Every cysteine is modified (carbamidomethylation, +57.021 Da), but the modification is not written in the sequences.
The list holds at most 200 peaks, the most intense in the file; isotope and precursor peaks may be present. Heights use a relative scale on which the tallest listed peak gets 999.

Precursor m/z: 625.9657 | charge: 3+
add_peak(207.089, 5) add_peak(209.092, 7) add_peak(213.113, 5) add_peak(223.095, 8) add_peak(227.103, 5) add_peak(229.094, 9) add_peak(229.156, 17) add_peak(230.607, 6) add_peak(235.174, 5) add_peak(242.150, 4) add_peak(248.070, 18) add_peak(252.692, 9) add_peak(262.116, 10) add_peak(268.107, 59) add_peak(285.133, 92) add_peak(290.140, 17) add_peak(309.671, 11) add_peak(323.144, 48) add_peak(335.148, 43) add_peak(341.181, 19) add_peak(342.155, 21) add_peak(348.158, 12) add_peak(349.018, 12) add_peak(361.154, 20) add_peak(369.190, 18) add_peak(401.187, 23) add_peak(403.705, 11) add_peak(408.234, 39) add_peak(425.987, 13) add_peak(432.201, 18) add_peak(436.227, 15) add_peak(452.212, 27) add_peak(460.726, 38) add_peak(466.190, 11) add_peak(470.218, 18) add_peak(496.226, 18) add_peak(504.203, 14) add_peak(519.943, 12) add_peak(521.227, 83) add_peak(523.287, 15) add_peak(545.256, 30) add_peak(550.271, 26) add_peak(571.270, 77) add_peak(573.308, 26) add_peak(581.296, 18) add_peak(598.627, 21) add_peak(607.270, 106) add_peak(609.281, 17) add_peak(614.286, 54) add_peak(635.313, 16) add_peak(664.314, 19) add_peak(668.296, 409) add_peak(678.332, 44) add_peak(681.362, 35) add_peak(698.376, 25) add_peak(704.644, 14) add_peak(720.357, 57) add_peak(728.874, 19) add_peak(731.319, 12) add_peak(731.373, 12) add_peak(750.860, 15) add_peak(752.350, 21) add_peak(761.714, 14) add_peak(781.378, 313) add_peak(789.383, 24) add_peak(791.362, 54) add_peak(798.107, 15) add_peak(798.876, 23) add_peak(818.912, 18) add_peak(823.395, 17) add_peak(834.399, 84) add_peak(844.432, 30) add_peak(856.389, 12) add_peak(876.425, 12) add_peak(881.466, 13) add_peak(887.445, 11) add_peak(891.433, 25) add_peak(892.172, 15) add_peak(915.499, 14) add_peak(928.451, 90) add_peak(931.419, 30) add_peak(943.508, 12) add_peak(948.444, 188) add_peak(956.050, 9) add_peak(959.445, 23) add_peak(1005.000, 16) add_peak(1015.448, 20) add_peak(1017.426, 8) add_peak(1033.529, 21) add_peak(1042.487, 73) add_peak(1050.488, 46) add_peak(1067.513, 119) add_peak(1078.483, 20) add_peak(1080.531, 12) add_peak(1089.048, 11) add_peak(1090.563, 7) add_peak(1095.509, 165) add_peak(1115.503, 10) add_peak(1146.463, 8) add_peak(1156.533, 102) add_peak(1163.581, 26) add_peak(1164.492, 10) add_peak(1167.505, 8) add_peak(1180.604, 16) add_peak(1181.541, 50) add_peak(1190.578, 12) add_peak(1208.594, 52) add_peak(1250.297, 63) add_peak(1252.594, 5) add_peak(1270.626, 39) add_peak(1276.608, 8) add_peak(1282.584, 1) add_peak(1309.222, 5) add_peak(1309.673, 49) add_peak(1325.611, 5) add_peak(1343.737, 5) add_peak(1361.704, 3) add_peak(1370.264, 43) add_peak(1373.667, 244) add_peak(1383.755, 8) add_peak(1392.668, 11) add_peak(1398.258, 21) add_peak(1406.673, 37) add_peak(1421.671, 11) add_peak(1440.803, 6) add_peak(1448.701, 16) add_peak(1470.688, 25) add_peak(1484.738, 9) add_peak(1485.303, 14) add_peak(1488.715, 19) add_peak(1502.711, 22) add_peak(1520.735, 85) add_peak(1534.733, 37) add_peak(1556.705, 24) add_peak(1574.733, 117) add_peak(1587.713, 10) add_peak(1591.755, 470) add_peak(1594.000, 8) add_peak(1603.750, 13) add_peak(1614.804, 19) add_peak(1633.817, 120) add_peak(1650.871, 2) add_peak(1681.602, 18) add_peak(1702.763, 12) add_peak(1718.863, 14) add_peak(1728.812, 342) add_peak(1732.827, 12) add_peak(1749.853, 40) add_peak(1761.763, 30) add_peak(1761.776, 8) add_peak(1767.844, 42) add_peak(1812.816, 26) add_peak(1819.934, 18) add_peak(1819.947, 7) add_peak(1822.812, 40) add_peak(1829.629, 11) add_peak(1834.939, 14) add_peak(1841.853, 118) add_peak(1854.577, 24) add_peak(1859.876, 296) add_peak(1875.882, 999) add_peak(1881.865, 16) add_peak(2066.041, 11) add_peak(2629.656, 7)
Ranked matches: {"FHGGAHLNNFLFWCR": "almost certain, 99%"}
Modifications: only the fixed ones; Elemental formula: C88H118N26O19S; Monoisotopic mass: 1874.8787 Da; Precursor error: -1.8 ppm; Bond coverage: 12 of 14; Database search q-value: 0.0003; Precursor neutral mass: 1874.875 Da
Marked peaks: 1875.882 (parent), 1591.755 (y13), 668.296 (y4), 1728.812 (y14), 781.378 (y5), 948.444 (b9), 1095.509 (b10), 1067.513 (a10), 1574.733 (y13-NH3), 607.270 (b6), 1156.533 (y8), 285.133 (b2), 928.451 (y6), 834.399 (b8), 521.227 (y3), 1042.487 (y7), 720.357 (b7), 1208.594 (b11), 323.144 (internal HGGA), 678.332 (b12^2+), 335.148 (y2), 1406.673 (y10), 1534.733 (y12), 931.419 (b9-NH3), 342.155 (b3), 1078.483 (b10-NH3), 470.218 (b5), 635.313 (y9^2+), 1180.604 (a11), 436.227 (internal AHLN), 504.203 (y3-NH3), 1190.578 (b11-H2O), 856.389 (y14-NH3^2+), 262.116 (internal NF), 229.094 (internal NN), 1252.594 (y9-NH3)

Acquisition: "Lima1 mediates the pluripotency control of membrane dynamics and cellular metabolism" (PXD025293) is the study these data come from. Sample: Mus musculus. Sample conditions: treatment: proximity-dependent biotinylation of Lima1 interactors; extract: anti-biotin antibody enrichment of biotinylated peptides. Protease for the digest: trypsin. Run on timsTOF Pro. Charge deconvolution was applied to those fragments whose charge was readable.